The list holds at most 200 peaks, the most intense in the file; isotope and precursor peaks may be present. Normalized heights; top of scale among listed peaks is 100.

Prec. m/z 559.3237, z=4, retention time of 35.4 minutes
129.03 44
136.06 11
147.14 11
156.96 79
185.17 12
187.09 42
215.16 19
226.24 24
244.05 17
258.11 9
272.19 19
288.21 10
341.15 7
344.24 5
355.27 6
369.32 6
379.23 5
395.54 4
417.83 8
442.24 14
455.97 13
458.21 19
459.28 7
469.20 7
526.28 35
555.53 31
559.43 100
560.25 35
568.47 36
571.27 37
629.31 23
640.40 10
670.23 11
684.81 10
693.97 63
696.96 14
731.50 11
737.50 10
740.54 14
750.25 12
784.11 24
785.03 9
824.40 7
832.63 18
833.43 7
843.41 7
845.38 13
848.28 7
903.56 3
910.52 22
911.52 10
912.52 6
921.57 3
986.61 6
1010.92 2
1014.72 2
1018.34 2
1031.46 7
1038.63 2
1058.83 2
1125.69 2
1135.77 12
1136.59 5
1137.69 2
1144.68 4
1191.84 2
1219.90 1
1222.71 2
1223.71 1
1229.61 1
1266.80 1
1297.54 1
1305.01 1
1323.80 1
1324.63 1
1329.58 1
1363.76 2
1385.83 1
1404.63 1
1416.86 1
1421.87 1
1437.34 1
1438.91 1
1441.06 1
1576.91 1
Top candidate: KESLIPSSSGIPKPGSKVPTPK
Certainty: high
Molecular formula: C100H172N26O31
Calculated mass: 2233.2682 Da
Error: -1.1 ppm
Source protein: Neuron navigator 3 (Nav3, Q80TN7)
Location: 518-539
Taxon: Mus musculus
Order not shown by the fragments: K1-E2, S3-L4, S8-G10, P14-V18, P19-T20
Marked peaks: 129.03 y1-H2O; 147.14 y1; 226.24 y2-H2O; 244.05 y2; 258.11 b2; 442.24 y4; 455.97 y9++; 458.21 b4; 459.28 b4 isotope; 568.47 y11++; 571.27 b5; 640.40 a6; 696.96 y14++ or b21+++; 740.54 y15++; 784.11 y16++; 824.40 b8-H2O; 832.63 y17++; 910.52 y9; 911.52 y9 isotope; 986.61 b10; 1038.63 y10; 1135.77 y11; 1136.59 y11 isotope; 1324.63 b13

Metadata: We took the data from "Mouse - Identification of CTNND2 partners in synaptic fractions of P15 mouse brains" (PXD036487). This one is from Mus musculus. Experimental condition: strain: Swiss; material: brain synaptic membrane fraction; time: postnatal day 15. Proteins were cut into peptides with trypsin. The instrument was Orbitrap Fusion, and the fragmentation method was HCD. Fragment tolerance: 0.5 m/z.